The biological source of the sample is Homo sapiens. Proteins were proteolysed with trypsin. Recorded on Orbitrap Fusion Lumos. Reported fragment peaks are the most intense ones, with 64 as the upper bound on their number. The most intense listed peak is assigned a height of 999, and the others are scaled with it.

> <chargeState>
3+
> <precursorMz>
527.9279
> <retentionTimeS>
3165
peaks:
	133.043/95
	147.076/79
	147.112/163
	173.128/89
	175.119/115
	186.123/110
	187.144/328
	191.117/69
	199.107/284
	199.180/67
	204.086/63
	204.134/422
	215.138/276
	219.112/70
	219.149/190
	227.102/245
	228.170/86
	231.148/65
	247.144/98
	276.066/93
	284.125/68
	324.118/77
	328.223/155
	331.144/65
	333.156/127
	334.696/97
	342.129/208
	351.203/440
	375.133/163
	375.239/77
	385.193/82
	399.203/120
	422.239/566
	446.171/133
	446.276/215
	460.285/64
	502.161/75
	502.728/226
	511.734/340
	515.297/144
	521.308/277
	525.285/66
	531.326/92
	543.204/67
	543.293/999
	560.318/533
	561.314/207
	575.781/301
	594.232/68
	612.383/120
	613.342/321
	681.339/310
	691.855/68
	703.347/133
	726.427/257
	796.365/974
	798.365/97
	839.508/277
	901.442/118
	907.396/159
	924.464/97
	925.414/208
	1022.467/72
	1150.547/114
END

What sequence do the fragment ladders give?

For precursor m/z 527.9279 and charge 3+: neutral mass 1580.762 Da.

y-ion ladder, read starting at the C-terminus, from H2O plus a proton (19.018):
y1 147.112: +128.094 = K
y2 204.134: +57.022 = G
y3 351.203: +147.069 = F
y4 422.239: +71.036 = A
y5 521.308: +99.069 = V
y6 681.339: +160.031 = C(+57.02)
y7 796.365: +115.026 = D
y8 925.414: +129.049 = E
y9 1022.467: +97.053 = P
Interval from the last y ion to the full peptide (MH+): 559.30 = a gap, not read here

b series, reading in from the N-terminus, initial value a proton (1.007):
b2 228.170: +227.163 = a mass that would fit K + V
b3 375.239: +147.069 = F
b4 446.276: +71.037 = A
b5 560.318: +114.042 = N
b? 901.442: +341.124 = a gap, not read here

Reading, N- to C-terminus: {227.163}FANPEDC[Carbamidomethyl]VAFGK (unresolved stretches are given as masses).

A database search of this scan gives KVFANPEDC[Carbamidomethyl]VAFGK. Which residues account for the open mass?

227.163: KV, 227.163 by calculation
The whole peptide comes to 1580.766 Da, against 1580.762 measured.

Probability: 0.99
Peak identities:
y1: 147.112
y2: 204.134
y3: 351.203
y4: 422.239
y5: 521.308
y6: 681.339
y7: 796.365
y8: 925.414
y9: 1022.467
y9²⁺: 511.734
b2: 228.170
b3: 375.239
b4: 446.276
b5: 560.318
b8: 901.442
y2-H2O: 186.123
y8-H2O: 907.396
y9-H2O²⁺: 502.728
b5-NH3: 543.293
b7-NH3²⁺: 385.193
int(FA-CO): 191.117
int(PE-CO): 199.107
int(FA): 219.112
int(VF-CO): 219.149
int(PE): 227.102
int(VF): 247.144
int(DC[Carbamidomethyl]): 276.066
int(PED-H2O): 324.118
int(C[Carbamidomethyl]VA): 331.144
int(FAN): 333.156
int(PED): 342.129
int(DC[Carbamidomethyl]V): 375.133
int(DC[Carbamidomethyl]VA): 446.171
int(PEDC[Carbamidomethyl]): 502.161
imm(C(cam)): 133.043